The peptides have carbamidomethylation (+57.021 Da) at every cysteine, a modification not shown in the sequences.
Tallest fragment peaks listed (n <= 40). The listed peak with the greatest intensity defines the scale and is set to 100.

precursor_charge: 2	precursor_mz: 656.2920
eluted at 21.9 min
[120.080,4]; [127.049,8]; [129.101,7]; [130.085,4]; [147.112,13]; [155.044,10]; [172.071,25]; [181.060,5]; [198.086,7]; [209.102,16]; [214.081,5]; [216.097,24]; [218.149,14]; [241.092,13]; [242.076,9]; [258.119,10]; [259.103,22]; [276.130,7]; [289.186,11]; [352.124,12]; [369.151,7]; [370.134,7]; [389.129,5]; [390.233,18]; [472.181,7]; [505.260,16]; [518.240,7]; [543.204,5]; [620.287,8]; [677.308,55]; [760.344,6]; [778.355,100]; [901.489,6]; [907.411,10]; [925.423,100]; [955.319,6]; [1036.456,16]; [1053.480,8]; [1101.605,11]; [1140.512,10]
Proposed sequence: GNSQFTGDDTAAK - 0.99
PTMs: none
Monoisotopic mass: 1310.5739 Da
Mass error: -3.4 ppm
Intensity explained: 85%
Cleavages seen: 11 of 12
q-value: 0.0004
Source protein: RagB/SusD domain protein (Fjoh_4815, A5FAF6)
Position in protein: 326-338
Species: Flavobacterium johnsoniae
Cleavage: one end was not made by the enzyme
Order not shown by the fragments: G1-N2
Ion assignments:
* 778.355 = y8
* 925.423 = y9
* 677.308 = y7
* 172.071 = b2
* 216.097 = internal SQ
* 259.103 = b3
* 390.233 = y4
* 505.260 = y5
* 1036.456 = y10-NH3
* 218.149 = y2
* 147.112 = y1
* 241.092 = b3-H2O
* 289.186 = y3
* 907.411 = y9-H2O
* 155.044 = b2-NH3
* 1140.512 = y11
* 242.076 = b3-NH3
* 1053.480 = y10
* 620.287 = y6
* 370.134 = b4-NH3
* 369.151 = b4-H2O
* 518.240 = y10-H2O++
* 129.101 = y1-H2O
* 198.086 = internal SQ-H2O
* 760.344 = y8-H2O
* 389.129 = internal TGDD
* 130.085 = y1-NH3
* 120.080 = F immonium

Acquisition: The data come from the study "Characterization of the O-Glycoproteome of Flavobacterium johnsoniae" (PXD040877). This one is from Flavobacterium johnsoniae UW101. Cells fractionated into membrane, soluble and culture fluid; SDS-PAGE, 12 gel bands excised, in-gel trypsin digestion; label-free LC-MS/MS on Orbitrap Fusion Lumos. Digestion: trypsin. The instrument used was Orbitrap Fusion Lumos.